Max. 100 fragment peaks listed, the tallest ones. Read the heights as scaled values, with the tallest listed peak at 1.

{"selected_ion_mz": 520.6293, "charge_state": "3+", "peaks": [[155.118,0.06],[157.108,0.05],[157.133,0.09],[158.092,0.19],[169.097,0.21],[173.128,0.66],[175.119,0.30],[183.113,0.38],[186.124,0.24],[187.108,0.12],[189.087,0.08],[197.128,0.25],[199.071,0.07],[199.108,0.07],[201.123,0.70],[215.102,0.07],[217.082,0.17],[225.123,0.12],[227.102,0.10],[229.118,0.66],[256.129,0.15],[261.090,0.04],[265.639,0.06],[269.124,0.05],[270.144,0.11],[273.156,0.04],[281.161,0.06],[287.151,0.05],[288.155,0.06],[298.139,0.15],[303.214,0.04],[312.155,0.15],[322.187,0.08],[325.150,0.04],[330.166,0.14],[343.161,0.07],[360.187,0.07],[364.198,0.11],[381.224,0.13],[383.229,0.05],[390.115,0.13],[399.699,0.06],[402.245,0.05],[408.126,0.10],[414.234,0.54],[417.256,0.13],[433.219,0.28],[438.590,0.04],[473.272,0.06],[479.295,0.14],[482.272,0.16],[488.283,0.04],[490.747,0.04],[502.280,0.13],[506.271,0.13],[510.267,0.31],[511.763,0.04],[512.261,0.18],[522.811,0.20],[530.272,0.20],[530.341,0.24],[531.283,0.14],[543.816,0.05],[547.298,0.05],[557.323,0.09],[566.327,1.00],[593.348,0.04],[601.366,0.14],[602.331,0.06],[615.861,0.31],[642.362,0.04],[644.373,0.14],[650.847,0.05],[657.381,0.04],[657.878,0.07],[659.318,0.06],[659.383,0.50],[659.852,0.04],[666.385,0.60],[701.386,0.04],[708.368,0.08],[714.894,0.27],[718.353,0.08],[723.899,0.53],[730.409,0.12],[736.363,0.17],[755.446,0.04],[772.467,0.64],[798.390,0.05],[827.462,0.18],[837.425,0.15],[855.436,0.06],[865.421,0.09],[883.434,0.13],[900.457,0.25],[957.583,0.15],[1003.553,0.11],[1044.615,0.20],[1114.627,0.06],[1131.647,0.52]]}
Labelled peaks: 169.097 int VS-H2O; 187.108 int VS; 189.087 int DT-CO; 199.071 int DT-H2O; 201.123 a(2); 217.082 int DT; 229.118 b(2); 270.144 int TVS-H2O; 273.156 int SK[Carbamidomethyl]; 288.155 int TVS; 303.214 y(2); 312.155 b(3)-H2O; 330.166 b(3); 360.187 int SSK[Carbamidomethyl]; 417.256 y(3); 473.272 int SSK[Carbamidomethyl]I; 479.295 y(7)++; 522.811 y(8)++; 530.341 y(4); 557.323 y(9)-H2O++; 566.327 y(9)++; 615.861 y(10)++; 642.362 y(5)-NH3; 657.381 y(11)-H2O++; 657.878 y(11)-NH3++; 659.383 y(5); 666.385 y(11)++; 714.894 y(12)-H2O++; 723.899 y(12)++; 755.446 y(6)-NH3; 772.467 y(6); 957.583 y(7); 1044.615 y(8); 1114.627 y(9)-NH3; 1131.647 y(9)
Sequences that fit:
* LDTVSSK[Carbamidomethyl]IELNRK | high
Modifications: carbamidomethylation on K7; Formula: C66H118N20O23; Precursor error: -1.2 ppm; Explained intensity: 50%; Bond coverage: 11 of 12; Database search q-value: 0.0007; Source protein: DNA repair protein RAD50 (RAD50, Q92878); Residues: 839-851; Observed mass: 1558.866 Da; Order not shown by the fragments: R12-K13

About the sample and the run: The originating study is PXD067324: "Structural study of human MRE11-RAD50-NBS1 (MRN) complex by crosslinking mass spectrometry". Source species: Homo sapiens. Conditions of this sample: material: purified recombinant MRN complex with ATM and DNA; strain: Expi293F (expression host); treatment: BS3 crosslinking with 80 bp dsDNA, ATP and ATM; extract: in-gel trypsin digest. Proteolytic enzyme: trypsin. Spectrometer: Orbitrap Exploris 480. Fragments with a clear isotope pattern were recalculated as singly charged ions.